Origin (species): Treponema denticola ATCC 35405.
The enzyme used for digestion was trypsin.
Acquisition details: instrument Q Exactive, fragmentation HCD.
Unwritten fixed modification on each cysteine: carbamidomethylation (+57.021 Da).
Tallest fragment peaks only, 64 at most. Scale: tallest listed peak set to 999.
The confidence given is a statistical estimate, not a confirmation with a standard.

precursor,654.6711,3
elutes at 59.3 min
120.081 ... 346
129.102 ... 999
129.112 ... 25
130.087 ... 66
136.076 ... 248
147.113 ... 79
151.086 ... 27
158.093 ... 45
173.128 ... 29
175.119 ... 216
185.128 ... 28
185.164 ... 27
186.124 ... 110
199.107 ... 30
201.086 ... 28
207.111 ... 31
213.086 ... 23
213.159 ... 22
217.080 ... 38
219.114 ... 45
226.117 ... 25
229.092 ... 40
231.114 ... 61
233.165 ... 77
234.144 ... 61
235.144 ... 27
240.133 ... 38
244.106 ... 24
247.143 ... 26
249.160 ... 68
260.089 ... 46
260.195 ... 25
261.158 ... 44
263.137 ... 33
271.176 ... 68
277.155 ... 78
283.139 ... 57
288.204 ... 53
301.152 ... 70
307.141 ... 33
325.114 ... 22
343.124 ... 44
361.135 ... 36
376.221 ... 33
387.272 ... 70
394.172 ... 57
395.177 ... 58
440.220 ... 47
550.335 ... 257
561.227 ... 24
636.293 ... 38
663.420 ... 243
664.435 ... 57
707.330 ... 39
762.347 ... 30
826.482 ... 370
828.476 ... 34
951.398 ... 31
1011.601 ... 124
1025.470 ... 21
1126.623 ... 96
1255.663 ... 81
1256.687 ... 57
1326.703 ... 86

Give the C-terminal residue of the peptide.
Residue: arginine (R).

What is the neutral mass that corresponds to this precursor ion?
Result 1960.991 Da; calc: (m/z − 1.00728) × 3.

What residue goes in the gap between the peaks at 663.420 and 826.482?
A gap of 163.062 fits tyrosine (Y), residue mass 163.063.

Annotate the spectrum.
y1 = 175.119; y2 = 288.204; y3 = 387.272; y4 = 550.335; y5 = 663.420; y6 = 826.482; y8 = 1011.601; y9 = 1126.623; y10 = 1255.663; y11 = 1326.703; b6 = 636.293; b7 = 707.330; b9 = 951.398; y1-NH3 = 158.093; y2-NH3 = 271.176; int. VL-CO = 185.164; int. GK = 186.124; int. AE = 201.086; int. VL = 213.159; int. TD = 217.080; int. FA = 219.114; int. YV-CO = 235.144; int. YI-CO = 249.160; int. DGS = 260.089; int. YV = 263.137; int. YI = 277.155; int. DGK = 301.152; int. TDGS = 361.135; int. IYV = 376.221; int. YIY = 440.220; imm(F) = 120.081; imm(Y) = 136.076

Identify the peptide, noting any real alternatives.
KTDGSFAEDGKYIYVLR
P(correct): 0.99

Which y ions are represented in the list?
y1, y2, y3, y4, y5, y6, y8, y9, y10 and y11.